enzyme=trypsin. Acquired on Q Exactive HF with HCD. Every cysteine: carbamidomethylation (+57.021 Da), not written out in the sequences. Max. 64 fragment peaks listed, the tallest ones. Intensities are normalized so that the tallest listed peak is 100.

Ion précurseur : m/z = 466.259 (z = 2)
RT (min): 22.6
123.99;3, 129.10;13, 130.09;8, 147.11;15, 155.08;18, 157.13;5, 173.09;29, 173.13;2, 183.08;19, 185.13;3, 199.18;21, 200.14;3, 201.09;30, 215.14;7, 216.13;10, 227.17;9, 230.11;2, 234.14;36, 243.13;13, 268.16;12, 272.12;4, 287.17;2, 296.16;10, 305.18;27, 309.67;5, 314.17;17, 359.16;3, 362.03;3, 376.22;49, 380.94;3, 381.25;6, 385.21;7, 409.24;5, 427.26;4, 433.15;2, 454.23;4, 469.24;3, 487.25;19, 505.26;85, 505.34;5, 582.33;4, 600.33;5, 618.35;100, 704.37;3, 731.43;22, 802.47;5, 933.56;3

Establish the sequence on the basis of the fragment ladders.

Precursor m/z 466.259 at 2+ works out to 930.503 Da neutral mass.

y ions, from the C-terminus, starting at water plus a proton (19.018):
y1 147.11: +128.09 = K
y2 234.14: +87.03 = S
y3 305.18: +71.04 = A
y4 376.22: +71.04 = A
y5 505.26: +129.04 = E
y6 618.35: +113.09 = L/I
y7 731.43: +113.08 = L/I
y8 802.47: +71.04 = A
Difference between MH+ and the last y ion: 129.04 = E

For the b series, read from the N-terminus and start from a proton (1.007):
b2 201.09: +200.08 = perhaps A + E (order unknown)
b3 314.17: +113.08 = L/I
b4 427.26: +113.09 = L/I

The matching peptide is EAIIEAASK; 930.502 Da is its calculated mass. The ladders do not distinguish L from I.

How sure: very strong, 99%
Fragment matches:
ion	m/z
y1-H2O	129.10
y1-NH3	130.09
y1	147.11
int. AI-CO	157.13
a2	173.09
b2-H2O	183.08
int. AI	185.13
int. II-CO	199.18
b2	201.09
int. IE-CO	215.14
y2-H2O	216.13
int. II	227.17
int. AAS	230.11
y2	234.14
int. IE	243.13
int. EAA	272.12
y3-H2O	287.17
b3-H2O	296.16
y3	305.18
y6++	309.67
b3	314.17
int. EAAS	359.16
y4	376.22
int. IEAA	385.21
b4-H2O	409.24
b4	427.26
y5-H2O	487.25
y5	505.26
y6-H2O	600.33
y6	618.35
y7	731.43
y8	802.47